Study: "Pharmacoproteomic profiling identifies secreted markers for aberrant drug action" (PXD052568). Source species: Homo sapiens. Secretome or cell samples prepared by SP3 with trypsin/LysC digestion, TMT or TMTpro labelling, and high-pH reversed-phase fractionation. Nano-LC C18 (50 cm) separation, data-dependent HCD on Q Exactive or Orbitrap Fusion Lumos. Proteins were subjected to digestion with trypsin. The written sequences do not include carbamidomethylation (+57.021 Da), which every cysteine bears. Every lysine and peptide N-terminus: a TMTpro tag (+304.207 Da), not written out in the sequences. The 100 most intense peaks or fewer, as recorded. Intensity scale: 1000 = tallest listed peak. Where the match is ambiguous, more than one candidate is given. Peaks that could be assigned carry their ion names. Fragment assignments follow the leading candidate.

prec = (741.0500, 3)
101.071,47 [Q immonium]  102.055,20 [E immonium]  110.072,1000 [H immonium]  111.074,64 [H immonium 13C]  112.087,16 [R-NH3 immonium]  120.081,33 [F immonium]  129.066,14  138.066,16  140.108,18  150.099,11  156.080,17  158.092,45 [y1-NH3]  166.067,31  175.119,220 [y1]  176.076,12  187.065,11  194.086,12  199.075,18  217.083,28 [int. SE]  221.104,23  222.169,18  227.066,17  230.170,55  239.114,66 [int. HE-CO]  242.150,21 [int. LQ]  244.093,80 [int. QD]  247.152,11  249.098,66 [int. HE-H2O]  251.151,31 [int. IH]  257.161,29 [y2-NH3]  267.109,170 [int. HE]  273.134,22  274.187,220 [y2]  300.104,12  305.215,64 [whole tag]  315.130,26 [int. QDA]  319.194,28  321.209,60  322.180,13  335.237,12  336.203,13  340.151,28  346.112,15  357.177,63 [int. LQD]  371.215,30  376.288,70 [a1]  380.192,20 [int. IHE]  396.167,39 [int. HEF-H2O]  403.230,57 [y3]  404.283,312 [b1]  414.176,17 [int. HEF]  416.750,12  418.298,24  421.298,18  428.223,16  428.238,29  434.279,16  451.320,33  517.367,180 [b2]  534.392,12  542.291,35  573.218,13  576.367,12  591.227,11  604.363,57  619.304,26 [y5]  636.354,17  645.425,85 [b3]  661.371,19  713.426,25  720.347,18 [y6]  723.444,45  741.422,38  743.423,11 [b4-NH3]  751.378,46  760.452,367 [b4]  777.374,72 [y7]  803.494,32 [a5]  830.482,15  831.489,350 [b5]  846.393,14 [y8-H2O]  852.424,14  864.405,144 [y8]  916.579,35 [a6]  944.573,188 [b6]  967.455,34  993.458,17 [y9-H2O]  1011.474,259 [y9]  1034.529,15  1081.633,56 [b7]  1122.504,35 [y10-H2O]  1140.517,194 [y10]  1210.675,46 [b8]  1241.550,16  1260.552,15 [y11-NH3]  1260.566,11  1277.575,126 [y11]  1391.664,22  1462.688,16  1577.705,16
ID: VLQDAIHEFSGTSEEVR
Conf.: 0.99
Chemical formula: C90[13C]7H154N24[15N]2O33
Theoretical neutral mass: 2220.1347 Da
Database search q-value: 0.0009
Protein match: Tetratricopeptide repeat protein 21B (TTC21B, Q7Z4L5)
Protein positions: 639-655
Species: Homo sapiens
Measured neutral mass: 2220.128 Da
Stretches of unproven order: S13-E14